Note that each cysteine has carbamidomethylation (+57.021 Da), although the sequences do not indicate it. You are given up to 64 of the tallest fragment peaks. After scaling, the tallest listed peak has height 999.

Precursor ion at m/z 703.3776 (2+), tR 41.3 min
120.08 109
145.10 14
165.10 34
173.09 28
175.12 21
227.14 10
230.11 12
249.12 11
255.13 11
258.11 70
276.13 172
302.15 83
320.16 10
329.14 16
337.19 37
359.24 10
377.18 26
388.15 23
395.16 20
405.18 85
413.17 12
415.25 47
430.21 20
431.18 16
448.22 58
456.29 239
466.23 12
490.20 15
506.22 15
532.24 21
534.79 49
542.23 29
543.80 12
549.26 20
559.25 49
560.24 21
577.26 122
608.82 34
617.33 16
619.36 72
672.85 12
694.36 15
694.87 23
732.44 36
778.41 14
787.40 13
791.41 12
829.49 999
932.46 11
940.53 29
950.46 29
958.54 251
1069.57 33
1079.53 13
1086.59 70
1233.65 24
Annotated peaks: immonium F = 120.08; a2 = 145.10; b2 = 173.09; y1 = 175.12; internal QE-CO = 230.11; internal TF = 249.12; internal QE = 258.11; internal FQ = 276.13; b3-H2O = 302.15; b3 = 320.16; y3 = 359.24; internal TFQ = 377.18; internal FQE = 405.18; y7 2+ = 415.25; b4-H2O = 430.21; b4 = 448.22; y4 = 456.29; internal TFQE = 506.22; y9-H2O 2+ = 534.79; y9 2+ = 543.80; b5-H2O = 559.25; b5 = 577.26; y10-NH3 2+ = 608.82; y10 2+ = 617.33; y5 = 619.36; precursor-NH3 2+ = 694.87; y6 = 732.44; b7 = 787.40; y7 = 829.49; b8-H2O = 932.46; y8-H2O = 940.53; b8 = 950.46; y8 = 958.54; y9-NH3 = 1069.57; y9 = 1086.59
Match: ATFQEPLYPALR (firm, 99%)
Mods: none | Elemental formula: C66H100N16O18 | Explained intensity: 88% | Precursor neutral mass: 1404.741 Da | Order taken from the database: A1-T2, A10-L11

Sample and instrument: The sample: run type: standard. These are HCD spectra. The peptides are synthetic standards.